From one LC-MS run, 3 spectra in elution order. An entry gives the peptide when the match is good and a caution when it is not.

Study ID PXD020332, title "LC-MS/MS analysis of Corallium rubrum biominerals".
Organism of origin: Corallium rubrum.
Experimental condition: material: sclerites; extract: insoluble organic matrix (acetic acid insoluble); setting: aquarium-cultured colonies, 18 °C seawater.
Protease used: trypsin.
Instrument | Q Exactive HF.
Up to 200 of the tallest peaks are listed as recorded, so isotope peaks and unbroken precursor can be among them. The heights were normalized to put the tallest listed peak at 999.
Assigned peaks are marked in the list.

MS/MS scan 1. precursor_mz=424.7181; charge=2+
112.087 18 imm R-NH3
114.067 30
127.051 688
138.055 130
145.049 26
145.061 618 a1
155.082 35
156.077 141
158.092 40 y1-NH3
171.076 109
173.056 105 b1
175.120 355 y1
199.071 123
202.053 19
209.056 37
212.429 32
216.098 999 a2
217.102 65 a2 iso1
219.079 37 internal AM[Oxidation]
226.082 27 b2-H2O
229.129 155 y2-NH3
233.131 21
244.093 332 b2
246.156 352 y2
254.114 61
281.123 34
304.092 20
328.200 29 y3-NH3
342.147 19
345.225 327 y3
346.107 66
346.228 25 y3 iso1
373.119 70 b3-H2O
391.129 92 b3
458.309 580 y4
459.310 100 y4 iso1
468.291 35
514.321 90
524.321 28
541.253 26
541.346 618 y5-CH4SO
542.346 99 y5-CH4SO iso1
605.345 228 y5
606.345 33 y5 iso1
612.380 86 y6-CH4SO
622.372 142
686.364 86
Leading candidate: [Carbamidomethyl]-DAM[Oxidation]LVAR
Confidence: 85%
Not ruled out: other (15%)

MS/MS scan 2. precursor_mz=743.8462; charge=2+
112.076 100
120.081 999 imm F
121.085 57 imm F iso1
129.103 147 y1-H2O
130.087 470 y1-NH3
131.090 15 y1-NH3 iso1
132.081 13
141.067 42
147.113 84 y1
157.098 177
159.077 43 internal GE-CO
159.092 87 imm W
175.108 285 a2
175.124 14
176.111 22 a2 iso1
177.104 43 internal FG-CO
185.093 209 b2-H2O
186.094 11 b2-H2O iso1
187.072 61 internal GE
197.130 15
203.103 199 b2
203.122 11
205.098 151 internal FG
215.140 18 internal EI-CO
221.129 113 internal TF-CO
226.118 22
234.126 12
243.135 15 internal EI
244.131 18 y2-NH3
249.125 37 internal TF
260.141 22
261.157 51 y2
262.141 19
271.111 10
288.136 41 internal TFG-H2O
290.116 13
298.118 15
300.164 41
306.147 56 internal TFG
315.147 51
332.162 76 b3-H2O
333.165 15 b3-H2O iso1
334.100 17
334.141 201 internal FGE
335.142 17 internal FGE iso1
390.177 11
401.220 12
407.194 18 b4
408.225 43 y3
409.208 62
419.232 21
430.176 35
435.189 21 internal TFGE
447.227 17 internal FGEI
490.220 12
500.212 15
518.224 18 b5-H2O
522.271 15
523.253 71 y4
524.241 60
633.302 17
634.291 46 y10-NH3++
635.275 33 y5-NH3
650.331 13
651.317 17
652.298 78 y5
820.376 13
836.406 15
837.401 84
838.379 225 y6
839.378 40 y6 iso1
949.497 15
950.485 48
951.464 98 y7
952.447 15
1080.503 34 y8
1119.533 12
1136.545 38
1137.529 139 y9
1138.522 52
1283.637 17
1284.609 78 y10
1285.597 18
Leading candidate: TTFGEIWQ[Deamidated]N[Deamidated]FNK
Confidence: 40%
Not ruled out: TTFGEIWQN[Deamidated]FN[Deamidated]K (35%); TTFGEIWQ[Deamidated]NFN[Deamidated]K (25%)

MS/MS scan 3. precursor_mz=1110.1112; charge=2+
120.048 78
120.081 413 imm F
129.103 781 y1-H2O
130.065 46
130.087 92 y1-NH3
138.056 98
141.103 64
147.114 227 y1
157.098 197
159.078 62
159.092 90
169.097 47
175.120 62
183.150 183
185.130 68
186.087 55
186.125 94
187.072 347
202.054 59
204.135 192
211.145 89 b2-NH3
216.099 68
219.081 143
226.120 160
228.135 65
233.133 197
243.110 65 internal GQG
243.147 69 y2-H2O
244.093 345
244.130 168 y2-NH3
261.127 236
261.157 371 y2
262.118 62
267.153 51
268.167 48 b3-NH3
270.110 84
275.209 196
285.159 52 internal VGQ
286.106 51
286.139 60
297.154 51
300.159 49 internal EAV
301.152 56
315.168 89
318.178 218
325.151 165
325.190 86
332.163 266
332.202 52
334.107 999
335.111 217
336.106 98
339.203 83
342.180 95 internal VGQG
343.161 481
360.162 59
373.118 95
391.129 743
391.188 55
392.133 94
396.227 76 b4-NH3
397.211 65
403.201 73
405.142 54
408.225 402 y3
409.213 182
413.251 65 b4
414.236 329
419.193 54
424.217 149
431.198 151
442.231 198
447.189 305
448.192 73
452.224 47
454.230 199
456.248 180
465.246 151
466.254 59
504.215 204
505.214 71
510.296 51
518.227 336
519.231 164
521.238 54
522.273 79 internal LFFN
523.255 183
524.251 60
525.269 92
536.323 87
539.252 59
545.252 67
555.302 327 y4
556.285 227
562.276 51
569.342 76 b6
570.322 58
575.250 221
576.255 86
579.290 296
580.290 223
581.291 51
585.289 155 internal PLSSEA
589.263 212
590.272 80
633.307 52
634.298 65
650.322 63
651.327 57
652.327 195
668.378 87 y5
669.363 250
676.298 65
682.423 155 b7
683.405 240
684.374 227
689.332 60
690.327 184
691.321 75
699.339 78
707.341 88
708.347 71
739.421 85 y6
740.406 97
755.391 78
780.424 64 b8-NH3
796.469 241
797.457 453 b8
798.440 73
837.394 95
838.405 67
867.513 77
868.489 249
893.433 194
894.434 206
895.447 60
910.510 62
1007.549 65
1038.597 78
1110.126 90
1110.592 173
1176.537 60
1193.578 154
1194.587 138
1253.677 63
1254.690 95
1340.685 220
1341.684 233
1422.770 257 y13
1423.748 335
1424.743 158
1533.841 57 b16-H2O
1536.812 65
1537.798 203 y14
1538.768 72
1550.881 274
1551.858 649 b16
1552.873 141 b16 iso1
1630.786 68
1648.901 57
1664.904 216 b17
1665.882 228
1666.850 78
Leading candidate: KVGQGVIN[Deamidated]PLSSEAVALFFNK
Confidence: 85%
Not ruled out: other (15%)